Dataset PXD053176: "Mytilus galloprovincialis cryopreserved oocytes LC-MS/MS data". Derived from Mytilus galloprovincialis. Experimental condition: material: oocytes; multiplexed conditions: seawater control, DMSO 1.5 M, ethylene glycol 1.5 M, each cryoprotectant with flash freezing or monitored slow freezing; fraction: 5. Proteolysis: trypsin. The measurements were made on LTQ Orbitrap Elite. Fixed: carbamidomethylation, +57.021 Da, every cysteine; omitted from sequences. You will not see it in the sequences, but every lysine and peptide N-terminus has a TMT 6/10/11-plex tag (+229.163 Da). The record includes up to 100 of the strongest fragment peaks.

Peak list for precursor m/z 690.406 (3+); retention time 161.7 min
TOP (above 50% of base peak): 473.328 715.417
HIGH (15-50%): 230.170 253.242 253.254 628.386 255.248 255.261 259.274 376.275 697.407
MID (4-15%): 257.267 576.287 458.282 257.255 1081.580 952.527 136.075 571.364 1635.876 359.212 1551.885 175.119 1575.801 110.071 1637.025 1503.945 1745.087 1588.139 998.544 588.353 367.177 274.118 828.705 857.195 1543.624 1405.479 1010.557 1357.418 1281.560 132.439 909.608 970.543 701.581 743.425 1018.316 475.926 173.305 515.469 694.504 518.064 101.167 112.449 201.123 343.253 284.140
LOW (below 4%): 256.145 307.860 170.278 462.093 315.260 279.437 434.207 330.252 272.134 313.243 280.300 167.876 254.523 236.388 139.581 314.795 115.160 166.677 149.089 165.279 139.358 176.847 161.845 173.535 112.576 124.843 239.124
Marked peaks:
| m/z | ion |
|---|---|
| 376.275 | y1 +K |
| 473.328 | y2 +P |
| 588.353 | y3 +D |
| 359.212 | b1 +E |
| 458.282 | b2 +V |
| 571.364 | b3 +I |
| 628.386 | b4 +G |
| 715.417 | b5 +S |
| 998.544 | b7 +PW |
| 697.407 | b5-H2O |
| 1081.580 | b8-H2O |
| 230.170 | cleaved tag |
Peptide candidates:
* EVIGSPWTVAVIDPK, probability 99%
Mods: only the fixed ones | Formula: C91[13C]8H159N19[15N]2O26 | Matched intensity: 40% | Bond coverage: 9 of 14 | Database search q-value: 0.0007 | Protein match: Filamin (MGAL_10B000650, A0A8B6DL76) | Position in protein: 781-795 | Observed mass: 2068.196 Da